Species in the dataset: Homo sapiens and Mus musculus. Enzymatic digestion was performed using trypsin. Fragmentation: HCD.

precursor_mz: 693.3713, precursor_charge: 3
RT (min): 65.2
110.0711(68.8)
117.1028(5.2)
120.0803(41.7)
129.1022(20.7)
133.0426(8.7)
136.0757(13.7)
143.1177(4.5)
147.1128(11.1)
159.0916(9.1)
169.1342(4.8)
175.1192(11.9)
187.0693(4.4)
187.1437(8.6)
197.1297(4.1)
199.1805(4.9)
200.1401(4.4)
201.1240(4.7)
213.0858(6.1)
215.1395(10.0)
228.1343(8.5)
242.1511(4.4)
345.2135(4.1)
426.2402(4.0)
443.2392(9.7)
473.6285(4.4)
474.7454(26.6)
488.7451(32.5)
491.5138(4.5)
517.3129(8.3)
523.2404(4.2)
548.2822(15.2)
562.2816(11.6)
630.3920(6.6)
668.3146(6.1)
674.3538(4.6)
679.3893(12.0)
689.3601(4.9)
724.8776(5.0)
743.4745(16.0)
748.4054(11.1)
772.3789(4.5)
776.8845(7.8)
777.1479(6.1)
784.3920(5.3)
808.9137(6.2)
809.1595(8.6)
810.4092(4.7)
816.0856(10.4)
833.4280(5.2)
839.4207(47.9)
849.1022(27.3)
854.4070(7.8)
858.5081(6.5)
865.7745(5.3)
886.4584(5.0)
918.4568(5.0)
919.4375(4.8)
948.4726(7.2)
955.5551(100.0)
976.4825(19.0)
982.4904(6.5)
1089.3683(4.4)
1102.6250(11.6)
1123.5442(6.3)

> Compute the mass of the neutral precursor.
Taking the proton mass 1.00728 off the m/z and then multiplying by 3 gives 2077.092 Da.

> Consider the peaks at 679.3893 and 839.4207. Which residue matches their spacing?
Difference 160.0314, in line with cysteine (C) with carbamidomethylation (residue mass 160.0306).

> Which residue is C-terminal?
It is arginine (R).

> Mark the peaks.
[(175.1192, "y1"), (517.3129, "y4"), (630.3920, "y5"), (743.4745, "y6"), (858.5081, "y7"), (955.5551, "y8"), (1102.6250, "y9"), (679.3893, "b5"), (839.4207, "b6"), (976.4825, "b7"), (488.7451, "b7++"), (1123.5442, "b8"), (562.2816, "b8++"), (668.3146, "b10++"), (120.0803, "b2-NH3++"), (187.1437, "internal LT-CO"), (197.1297, "internal LT-H2O"), (213.0858, "internal PD"), (215.1395, "internal LT"), (110.0711, "H immonium"), (133.0426, "C(cam) immonium"), (136.0757, "Y immonium")]

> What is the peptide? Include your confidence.
RVLFYC[Carbamidomethyl]HFPDLLLTQR
Estimated confidence: high